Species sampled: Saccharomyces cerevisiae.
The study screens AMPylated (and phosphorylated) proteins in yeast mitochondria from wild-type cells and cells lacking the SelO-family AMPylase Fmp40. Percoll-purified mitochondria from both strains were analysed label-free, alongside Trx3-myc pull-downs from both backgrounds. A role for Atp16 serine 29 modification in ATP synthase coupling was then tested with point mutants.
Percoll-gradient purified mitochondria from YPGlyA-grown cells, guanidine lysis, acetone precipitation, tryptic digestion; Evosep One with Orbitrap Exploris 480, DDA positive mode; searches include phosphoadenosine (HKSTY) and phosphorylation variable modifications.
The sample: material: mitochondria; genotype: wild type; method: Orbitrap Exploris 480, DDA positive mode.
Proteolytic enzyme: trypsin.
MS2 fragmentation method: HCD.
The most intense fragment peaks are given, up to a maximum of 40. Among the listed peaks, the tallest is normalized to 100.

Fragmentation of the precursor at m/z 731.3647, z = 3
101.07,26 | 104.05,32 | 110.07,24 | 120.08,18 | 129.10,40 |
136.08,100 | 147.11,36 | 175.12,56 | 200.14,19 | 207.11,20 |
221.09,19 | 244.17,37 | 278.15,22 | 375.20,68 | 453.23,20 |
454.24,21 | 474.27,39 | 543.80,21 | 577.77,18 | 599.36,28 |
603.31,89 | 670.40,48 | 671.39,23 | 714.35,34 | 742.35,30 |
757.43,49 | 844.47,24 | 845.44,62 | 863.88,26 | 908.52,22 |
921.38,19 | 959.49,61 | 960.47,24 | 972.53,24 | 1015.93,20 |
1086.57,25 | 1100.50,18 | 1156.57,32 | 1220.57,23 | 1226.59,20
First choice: KPM(+15.99)IIASSQGGM(+15.99)NIEEVAER [confident]
PTMs: oxidation on M3 and oxidation on M12
Molecular formula: C90H154N26O33S2
Monoisotopic mass: 2191.0613 Da
Cleavages seen: 12 of 19
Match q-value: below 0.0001
Protein: Succinate--CoA ligase [ADP-forming] subunit beta, mitochondrial (LSC2, P53312)
Location: 157-176
Neutral mass: 2191.072 Da
Fragment ions: y1+ 175.12; y3+ 375.20; y4+ 474.27; y5+ 603.31; y7+ 845.44; y8+ 959.49; y11+ 1220.57; b5+ 599.36; b6+ 670.40; b7+ 757.43; b8+ 844.47; b9+ 972.53; b11+ 1086.57; b11++ 543.80; y6-H2O+ 714.35; y11-CH4SO+ 1156.57; b9-CH4SO+ 908.52; imm Q 101.07; imm M 104.05